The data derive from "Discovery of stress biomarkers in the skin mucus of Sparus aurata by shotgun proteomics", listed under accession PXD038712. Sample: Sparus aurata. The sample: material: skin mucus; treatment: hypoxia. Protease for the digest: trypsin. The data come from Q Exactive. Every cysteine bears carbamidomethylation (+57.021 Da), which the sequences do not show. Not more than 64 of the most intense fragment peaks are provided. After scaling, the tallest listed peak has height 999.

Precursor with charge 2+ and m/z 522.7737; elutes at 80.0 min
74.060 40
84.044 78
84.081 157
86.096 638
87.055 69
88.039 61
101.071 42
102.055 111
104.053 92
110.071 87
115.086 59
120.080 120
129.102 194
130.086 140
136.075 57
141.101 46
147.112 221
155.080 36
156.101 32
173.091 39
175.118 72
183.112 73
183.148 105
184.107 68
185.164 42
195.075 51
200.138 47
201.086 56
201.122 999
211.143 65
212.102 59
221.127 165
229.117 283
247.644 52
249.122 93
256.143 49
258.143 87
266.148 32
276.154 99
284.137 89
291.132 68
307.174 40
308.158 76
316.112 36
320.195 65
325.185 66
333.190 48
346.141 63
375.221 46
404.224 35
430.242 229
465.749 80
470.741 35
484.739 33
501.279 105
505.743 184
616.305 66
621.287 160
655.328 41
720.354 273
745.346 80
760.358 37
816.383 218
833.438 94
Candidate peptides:
1. NPLVDMVEK [99%]
PTMs: none; Formula: C45H77N11O15S; Calculated monoisotopic mass: 1043.5321 Da; Cleavages seen: 7 of 8; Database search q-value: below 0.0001; Taxon: Sparus aurata
Peak annotations: Imm-E-H2O = 84.044 | Imm-K-NH3 = 84.081 | Imm-L/I = 86.096 | a1 = 87.055 | Imm-D = 88.039 | Imm-E = 102.055 | Imm-M = 104.053 | y1-H2O = 129.102 | y1-NH3 = 130.086 | y1 = 147.112 | a2 = 184.107 | b2-NH3 = 195.075 | b2 = 212.102 | y2-H2O = 258.143 | y2 = 276.154 | b3-H2O = 307.174 | b3-NH3 = 308.158 | b3 = 325.185 | int(VDM) = 346.141 | y3 = 375.221 | y8^2 = 465.749 | y5 = 621.287 | y6 = 720.354 | y7 = 833.438
Apparently also in the isolation window: DLAEDAPWK/2 at m/z 522.75, with b2 = 229.117 | y2 = 333.190 | y3 = 430.242 | y4 = 501.279 | y5 = 616.305 | y6 = 745.346 | y7 = 816.383